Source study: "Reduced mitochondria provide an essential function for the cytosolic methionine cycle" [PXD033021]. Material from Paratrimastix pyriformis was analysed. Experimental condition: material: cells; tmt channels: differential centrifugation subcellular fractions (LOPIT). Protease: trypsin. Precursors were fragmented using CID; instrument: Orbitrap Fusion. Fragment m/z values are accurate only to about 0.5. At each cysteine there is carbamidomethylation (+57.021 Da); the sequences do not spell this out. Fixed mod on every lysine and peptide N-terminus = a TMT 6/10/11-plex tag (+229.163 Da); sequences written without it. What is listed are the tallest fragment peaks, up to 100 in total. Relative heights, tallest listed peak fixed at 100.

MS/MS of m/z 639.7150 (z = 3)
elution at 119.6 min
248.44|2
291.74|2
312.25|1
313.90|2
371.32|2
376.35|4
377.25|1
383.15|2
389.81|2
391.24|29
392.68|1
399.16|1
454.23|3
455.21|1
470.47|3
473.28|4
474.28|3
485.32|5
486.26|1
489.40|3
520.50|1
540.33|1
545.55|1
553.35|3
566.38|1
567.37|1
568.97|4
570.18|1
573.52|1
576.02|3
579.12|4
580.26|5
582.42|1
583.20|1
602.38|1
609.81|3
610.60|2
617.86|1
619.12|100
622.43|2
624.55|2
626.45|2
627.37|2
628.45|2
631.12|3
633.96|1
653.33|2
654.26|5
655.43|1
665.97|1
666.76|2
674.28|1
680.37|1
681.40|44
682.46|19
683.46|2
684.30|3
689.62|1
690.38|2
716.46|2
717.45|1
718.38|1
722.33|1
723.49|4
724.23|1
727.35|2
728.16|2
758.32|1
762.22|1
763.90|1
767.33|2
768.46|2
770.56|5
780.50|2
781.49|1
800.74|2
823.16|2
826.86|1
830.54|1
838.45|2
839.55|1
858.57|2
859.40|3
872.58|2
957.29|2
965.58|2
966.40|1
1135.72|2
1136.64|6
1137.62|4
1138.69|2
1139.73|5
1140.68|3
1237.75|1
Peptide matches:
1) AALPVPPGFALTVAAHR | 0.99
Theoretical neutral mass: 1916.1199 Da
Error: +1.7 ppm
Backbone bonds with an ion: 8 of 16
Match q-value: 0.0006
Observed mass: 1916.123 Da
Stretches of unproven order: A1-L3, P4-V5, P7-A10, A15-R17
Marked peaks: 383.15 y3; 454.23 y4; 485.32 b3; 486.26 b3 13C; 553.35 y5; 576.02 b10++; 609.81 y12-H2O++; 619.12 y12++; 654.26 y6; 655.43 y6 13C; 681.40 b5; 682.46 b5 13C; 723.49 b13-H2O++; 1139.73 y11; 1140.68 y11 13C